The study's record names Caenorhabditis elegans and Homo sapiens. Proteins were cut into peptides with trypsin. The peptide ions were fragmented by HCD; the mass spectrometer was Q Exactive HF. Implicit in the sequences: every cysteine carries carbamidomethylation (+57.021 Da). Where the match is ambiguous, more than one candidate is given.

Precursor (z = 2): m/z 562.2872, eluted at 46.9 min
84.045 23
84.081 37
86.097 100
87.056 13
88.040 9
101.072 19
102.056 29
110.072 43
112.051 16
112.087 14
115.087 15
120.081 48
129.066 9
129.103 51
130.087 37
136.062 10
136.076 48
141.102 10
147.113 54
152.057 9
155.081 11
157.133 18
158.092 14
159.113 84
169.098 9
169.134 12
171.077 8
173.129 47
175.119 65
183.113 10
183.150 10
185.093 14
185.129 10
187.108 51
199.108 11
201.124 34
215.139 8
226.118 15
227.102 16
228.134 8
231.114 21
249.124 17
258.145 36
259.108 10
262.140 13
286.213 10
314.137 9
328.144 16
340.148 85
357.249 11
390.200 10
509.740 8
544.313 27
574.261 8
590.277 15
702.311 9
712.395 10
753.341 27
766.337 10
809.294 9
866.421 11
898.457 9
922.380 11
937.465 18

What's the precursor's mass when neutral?
With 1.00728 as the proton mass, (m/z − 1.00728) × 2 = 1122.560 Da.

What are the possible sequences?
SVAIYAEQDK
Probability: 0.99

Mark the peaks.
84.045 imm. E-H2O, 84.081 imm. K-NH3, 86.097 imm. L/I, 88.040 imm. D, 101.072 imm. Q, 102.056 imm. E, 129.103 y1-H2O, 130.087 y1-NH3, 136.076 imm. Y, 147.113 y1, 159.113 a2, 169.098 b2-H2O, 187.108 b2, 258.145 b3, 262.140 y2, 390.200 y3, 590.277 y5, 753.341 y6, 866.421 y7, 937.465 y8

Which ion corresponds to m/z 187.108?
The peak at m/z 187.108 belongs to b2, i.e. the first 2 residues (SV), charge 1+.

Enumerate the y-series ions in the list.
y1, y2, y3, y5, y6, y7 and y8.